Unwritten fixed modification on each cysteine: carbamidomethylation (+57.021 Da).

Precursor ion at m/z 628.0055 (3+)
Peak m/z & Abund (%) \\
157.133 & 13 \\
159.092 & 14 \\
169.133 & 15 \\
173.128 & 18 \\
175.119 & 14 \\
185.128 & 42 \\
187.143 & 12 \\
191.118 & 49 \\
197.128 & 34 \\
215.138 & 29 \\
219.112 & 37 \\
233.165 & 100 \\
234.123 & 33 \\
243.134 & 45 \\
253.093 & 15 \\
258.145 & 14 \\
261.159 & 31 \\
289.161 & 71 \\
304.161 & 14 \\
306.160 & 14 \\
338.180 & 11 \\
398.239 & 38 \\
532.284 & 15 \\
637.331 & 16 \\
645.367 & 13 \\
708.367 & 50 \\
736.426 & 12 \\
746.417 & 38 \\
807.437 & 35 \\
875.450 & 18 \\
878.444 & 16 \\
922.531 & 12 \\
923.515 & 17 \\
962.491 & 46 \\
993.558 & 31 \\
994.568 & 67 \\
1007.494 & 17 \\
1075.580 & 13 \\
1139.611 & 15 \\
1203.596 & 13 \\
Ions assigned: 173.128 [a2+], 175.119 [y1+], 289.161 [y2+], 338.180 [b3+], 532.284 [y4+], 637.331 [b6+], 645.367 [y5+], 708.367 [b7+], 746.417 [y6+], 807.437 [b8+], 875.450 [y7+], 962.491 [y8+], 1075.580 [y9+]
Top candidate: SLHDALAVLSETLKDNR
Estimated confidence: 99%
Other contenders: nothing close
Elemental formula: C80H136N24O28; Mass error: -0.5 ppm; Backbone bonds with an ion: 11 of 16; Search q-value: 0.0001; Protein match: CCT-beta (PBANKA_0405200, A0A509AFC2); Taxon: Plasmodium berghei; Precursor neutral mass: 1880.995 Da; Order not fixed by the main ion series: S1-H3, D4-L6, K14-D15

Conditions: Protease used: trypsin. Instrument used: Q Exactive Plus.